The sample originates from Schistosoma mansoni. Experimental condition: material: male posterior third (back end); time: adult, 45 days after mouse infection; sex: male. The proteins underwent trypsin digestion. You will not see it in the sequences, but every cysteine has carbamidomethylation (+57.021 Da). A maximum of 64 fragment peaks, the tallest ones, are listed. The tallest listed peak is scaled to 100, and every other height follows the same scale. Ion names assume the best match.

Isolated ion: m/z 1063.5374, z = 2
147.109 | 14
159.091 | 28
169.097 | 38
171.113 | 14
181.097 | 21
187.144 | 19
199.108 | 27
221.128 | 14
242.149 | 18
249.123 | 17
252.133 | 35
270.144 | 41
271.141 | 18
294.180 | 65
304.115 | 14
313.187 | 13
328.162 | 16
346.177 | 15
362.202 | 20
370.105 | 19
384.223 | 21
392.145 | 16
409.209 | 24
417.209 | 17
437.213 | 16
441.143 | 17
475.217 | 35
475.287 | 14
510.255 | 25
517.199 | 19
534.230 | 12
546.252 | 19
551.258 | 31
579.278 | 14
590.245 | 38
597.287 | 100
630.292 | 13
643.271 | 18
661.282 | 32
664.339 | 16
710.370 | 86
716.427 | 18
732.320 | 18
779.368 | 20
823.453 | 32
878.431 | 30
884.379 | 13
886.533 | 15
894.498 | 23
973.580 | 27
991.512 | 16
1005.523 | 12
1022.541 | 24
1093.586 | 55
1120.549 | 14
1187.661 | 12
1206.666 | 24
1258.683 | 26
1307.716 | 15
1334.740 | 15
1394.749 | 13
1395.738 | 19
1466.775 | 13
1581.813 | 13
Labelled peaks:
  294.180 y2
  409.209 y3
  510.255 y4
  597.287 y5
  710.370 y6
  823.453 y7
  894.498 y8
  1022.541 y9
  1093.586 y10
  1206.666 y11
  1307.716 y12
  1394.749 y13
  169.097 b2
  270.144 b3
  417.209 b4
  546.252 b5
  661.282 b6
  732.320 b7
  579.278 y5-H2O
  1005.523 y9-NH3
  252.133 b3-H2O
  643.271 b6-H2O
  242.149 a3
  171.113 internal-PT-CO
  181.097 internal-PT-H2O
  199.108 internal-PT
  221.128 internal-TF-CO
  249.123 internal-TF
  271.141 internal-AQA
  304.115 internal-STD
  313.187 internal-IAQ
  328.162 internal-PTF-H2O
  346.177 internal-PTF
  384.223 internal-IAQA
  392.145 internal-FED
  475.217 internal-PTFE
  590.245 internal-PTFED
Top candidate: APTFEDASTIAQAIISTDFK
Confidence in the match: very high, 99%
Modifications: none
Formula: C95H148N22O33
Precursor mass error: +1.1 ppm
Matched intensity: 68%
Cleavages seen: 17 of 19
Stretches of unproven order: A1-P2, F19-K20